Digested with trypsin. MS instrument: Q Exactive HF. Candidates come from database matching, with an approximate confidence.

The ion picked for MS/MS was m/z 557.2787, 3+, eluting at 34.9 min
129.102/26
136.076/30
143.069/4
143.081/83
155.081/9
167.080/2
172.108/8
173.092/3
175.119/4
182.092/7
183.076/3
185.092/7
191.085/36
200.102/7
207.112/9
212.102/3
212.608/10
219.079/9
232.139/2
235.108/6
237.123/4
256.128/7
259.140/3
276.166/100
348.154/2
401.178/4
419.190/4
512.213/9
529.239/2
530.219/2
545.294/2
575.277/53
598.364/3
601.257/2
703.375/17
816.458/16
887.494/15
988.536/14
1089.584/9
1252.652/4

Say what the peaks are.
Y immonium = 136.08, internal-TA-H2O = 155.08, internal-PS-H2O = 167.08, internal-QA-CO = 172.11, internal-TA = 173.09, y(1) = 175.12, internal-PS = 185.09, a(2) = 191.09, internal-QA = 200.10, internal-AY-CO = 207.11, b(2) = 219.08, internal-AY = 235.11, y(2)-NH3 = 259.14, y(2) = 276.17, y(10)++ = 545.29, y(5) = 575.28, y(6) = 703.38, y(7) = 816.46, y(8) = 887.49, y(9) = 988.54, y(10) = 1089.58, y(11) = 1252.65

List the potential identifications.
SMQAYTTAIKPSDTR (prob. 0.99)

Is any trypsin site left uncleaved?
No missed cleavages.

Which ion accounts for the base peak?
The peak at m/z 276.166 belongs to y(2), i.e. the last 2 residues (TR), charge 1+.